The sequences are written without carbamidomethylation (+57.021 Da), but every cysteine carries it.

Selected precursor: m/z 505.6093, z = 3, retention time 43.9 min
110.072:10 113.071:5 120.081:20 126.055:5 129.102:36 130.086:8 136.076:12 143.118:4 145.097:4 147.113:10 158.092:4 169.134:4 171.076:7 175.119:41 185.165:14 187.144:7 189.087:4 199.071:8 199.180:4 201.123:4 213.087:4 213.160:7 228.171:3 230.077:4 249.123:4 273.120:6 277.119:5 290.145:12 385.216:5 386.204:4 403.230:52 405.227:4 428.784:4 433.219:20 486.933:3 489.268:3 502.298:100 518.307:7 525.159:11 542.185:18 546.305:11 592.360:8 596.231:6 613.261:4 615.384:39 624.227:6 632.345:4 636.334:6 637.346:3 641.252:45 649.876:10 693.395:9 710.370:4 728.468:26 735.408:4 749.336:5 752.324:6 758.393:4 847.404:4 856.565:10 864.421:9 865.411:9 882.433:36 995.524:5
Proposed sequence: ESDNNVKLIVLDR
Reliability: very high, 99%
Theoretical neutral mass: 1513.8100 Da | Explained intensity: 62% | From protein: Coatomer subunit beta (COPB1, P53618) | Neutral mass: 1513.806 Da | Stretches of unproven order: N4-V6
Labelled peaks:
110.072 10 unassigned
113.071 5 unassigned
120.081 20 unassigned
126.055 5 unassigned
129.102 36 unassigned
130.086 8 unassigned
136.076 12 unassigned
143.118 4 unassigned
145.097 4 unassigned
147.113 10 unassigned
158.092 4 y(1)-NH3
169.134 4 unassigned
171.076 7 unassigned
175.119 41 y(1)
185.165 14 int IV-CO
187.144 7 unassigned
189.087 4 a(2)
199.071 8 b(2)-H2O
199.180 4 unassigned
201.123 4 unassigned
213.087 4 unassigned
213.160 7 int IV
228.171 3 int VK
230.077 4 int DN
249.123 4 unassigned
273.120 6 y(2)-NH3
277.119 5 unassigned
290.145 12 y(2)
385.216 5 y(3)-H2O
386.204 4 y(3)-NH3
403.230 52 y(3)
405.227 4 unassigned
428.784 4 y(7)++
433.219 20 unassigned
486.933 3 unassigned
489.268 3 unassigned
502.298 100 y(4)
518.307 7 unassigned
525.159 11 unassigned
542.185 18 b(5)-H2O
546.305 11 unassigned
592.360 8 y(10)++
596.231 6 unassigned
613.261 4 unassigned
615.384 39 y(5)
624.227 6 unassigned
632.345 4 unassigned
636.334 6 unassigned
637.346 3 unassigned
641.252 45 b(6)-H2O
649.876 10 y(11)++
693.395 9 y(12)++
710.370 4 unassigned
728.468 26 y(6)
735.408 4 unassigned
749.336 5 unassigned
752.324 6 unassigned
758.393 4 unassigned
847.404 4 unassigned
856.565 10 y(7)
864.421 9 unassigned
865.411 9 unassigned
882.433 36 b(8)-H2O
995.524 5 b(9)-H2O

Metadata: Sample from Homo sapiens. Peptides were generated by digestion with trypsin. Fragmentation = HCD.